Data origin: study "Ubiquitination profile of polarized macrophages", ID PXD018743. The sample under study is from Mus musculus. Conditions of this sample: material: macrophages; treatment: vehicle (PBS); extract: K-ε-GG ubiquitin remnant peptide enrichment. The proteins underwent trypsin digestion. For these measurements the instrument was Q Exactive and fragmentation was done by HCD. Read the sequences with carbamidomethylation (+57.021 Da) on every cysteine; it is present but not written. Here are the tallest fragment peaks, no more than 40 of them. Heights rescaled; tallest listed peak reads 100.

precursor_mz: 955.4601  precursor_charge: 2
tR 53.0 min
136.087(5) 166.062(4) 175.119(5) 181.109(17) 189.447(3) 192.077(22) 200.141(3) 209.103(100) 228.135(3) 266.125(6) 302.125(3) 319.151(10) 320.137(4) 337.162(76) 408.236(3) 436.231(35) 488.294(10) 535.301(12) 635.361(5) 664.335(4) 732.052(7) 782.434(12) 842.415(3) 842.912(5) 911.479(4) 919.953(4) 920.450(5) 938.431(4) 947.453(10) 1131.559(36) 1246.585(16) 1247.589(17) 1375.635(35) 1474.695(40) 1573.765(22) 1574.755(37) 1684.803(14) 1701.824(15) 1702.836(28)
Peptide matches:
1. AHQVVEDGYEFFAK[GG]R 99%
PTMs: a diglycine remnant of ubiquitin on K14
Molecular formula: C86H124N24O26
Calculated mass: 1908.9119 Da
Precursor mass error: -3.3 ppm
Share of listed intensity explained: 91%
Bonds covered: 12 of 14
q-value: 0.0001
Precursor neutral mass: 1908.906 Da
Order not shown by the fragments: G8-Y9, A13-K14
Peak identities:
y1	175.119
a2	181.109
QV-CO internal	200.141
b2	209.103
QV internal	228.135
HQ internal	266.125
b3-H2O	319.151
b3-NH3	320.137
b3	337.162
a4	408.236
b4	436.231
y3	488.294
b5	535.301
y4	635.361
b6	664.335
y5	782.434
y13-H2O++	842.415
y13-H2O++ isotope	842.912
y6	911.479
y14++	919.953
y14++ isotope	920.450
y8	1131.559
y9	1246.585
y9 isotope	1247.589
y10	1375.635
y11	1474.695
y12	1573.765
y12 isotope	1574.755
y13-NH3	1684.803
y13	1701.824
y13 isotope	1702.836